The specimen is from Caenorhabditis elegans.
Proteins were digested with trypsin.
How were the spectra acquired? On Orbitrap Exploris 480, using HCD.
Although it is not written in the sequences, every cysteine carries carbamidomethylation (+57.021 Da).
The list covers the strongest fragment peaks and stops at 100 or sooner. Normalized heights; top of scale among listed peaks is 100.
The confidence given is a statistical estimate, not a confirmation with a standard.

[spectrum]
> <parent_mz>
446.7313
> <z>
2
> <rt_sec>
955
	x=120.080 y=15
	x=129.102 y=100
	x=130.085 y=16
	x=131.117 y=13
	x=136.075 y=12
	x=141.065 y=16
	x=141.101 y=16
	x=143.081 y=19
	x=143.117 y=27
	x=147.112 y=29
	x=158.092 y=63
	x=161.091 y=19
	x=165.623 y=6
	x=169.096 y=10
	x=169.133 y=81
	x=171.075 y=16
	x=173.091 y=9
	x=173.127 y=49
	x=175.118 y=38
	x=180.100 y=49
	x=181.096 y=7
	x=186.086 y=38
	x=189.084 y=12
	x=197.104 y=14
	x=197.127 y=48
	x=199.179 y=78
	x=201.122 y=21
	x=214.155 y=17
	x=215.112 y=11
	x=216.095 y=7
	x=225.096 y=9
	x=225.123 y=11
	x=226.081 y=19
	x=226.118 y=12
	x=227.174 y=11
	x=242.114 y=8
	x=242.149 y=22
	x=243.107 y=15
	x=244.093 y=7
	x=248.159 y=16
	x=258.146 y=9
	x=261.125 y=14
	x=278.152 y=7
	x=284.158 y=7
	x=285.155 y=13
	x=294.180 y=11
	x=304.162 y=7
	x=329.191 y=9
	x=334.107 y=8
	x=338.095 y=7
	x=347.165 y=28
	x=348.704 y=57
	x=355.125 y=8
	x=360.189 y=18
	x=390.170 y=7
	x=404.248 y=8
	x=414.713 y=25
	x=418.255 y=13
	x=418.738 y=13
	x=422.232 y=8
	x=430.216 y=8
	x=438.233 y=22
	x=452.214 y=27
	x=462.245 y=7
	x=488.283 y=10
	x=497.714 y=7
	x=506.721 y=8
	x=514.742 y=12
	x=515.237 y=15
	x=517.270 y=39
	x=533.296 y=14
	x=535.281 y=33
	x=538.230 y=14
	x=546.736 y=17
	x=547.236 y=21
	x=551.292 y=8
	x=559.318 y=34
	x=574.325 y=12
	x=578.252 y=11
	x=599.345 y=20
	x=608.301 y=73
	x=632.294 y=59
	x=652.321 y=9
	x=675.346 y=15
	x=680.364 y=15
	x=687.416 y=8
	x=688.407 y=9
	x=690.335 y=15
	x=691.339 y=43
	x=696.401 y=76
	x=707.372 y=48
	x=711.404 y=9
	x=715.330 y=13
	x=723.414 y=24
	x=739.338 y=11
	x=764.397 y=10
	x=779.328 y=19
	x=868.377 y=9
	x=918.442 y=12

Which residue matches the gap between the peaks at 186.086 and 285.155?
The separation is 99.069, consistent with valine (V) at residue mass 99.068.

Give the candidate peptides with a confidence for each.
1) NAVGVSSMK | secure, 99%

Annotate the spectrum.
mz,ion
129.102,y1-H2O
130.085,y1-NH3
147.112,y1
158.092,a2
186.086,b2
261.125,y2-NH3
278.152,y2
285.155,b3
452.214,y4
608.301,y6
707.372,y7